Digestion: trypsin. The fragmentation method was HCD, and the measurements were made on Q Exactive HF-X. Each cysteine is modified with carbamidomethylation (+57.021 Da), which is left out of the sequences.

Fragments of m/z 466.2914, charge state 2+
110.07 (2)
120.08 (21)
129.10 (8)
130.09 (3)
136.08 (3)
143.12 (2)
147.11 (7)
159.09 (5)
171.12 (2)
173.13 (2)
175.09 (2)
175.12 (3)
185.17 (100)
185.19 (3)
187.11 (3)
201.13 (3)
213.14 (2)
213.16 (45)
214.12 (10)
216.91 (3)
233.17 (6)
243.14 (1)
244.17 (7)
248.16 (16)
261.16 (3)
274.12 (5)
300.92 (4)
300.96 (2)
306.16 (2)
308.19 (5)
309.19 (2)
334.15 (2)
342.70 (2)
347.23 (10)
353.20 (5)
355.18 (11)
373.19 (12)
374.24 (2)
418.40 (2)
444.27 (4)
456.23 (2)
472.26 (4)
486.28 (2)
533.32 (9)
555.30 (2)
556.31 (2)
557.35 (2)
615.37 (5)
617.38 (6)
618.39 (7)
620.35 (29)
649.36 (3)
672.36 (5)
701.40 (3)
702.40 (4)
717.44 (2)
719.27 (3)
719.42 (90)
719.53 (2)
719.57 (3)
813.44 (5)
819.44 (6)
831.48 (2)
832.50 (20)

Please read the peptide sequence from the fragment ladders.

At charge 2+, a precursor m/z of 466.2914 gives a neutral mass of 930.568 Da.

The y ladder begins at 19.018 (water plus a proton) and is read from the C-terminus:
y1 147.11: +128.09 = K
y2 248.16: +101.05 = T
y3 347.23: +99.07 = V
y4 533.32: +186.09 = W
y5 620.35: +87.03 = S
y6 719.42: +99.07 = V
y7 832.50: +113.08 = L/I
Step from the final y ion to the whole peptide (MH+): 99.08 = V

The assignment is VLVSWVTK, and calculation gives its mass as 930.554 Da. Caveat: nothing in these steps tells L from I.

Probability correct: 99%
Matched peaks: 129.10: y1-H2O, 130.09: y1-NH3, 147.11: y1, 159.09: immonium W, 173.13: internal VT-CO, 185.17: a2, 187.11: internal VS, 201.13: internal VT, 213.16: b2, 248.16: y2, 274.12: internal SW, 347.23: y3, 355.18: internal VSW-H2O, 373.19: internal VSW, 472.26: internal VSWV, 486.28: internal LVSW, 533.32: y4, 620.35: y5, 701.40: y6-H2O, 719.42: y6, 832.50: y7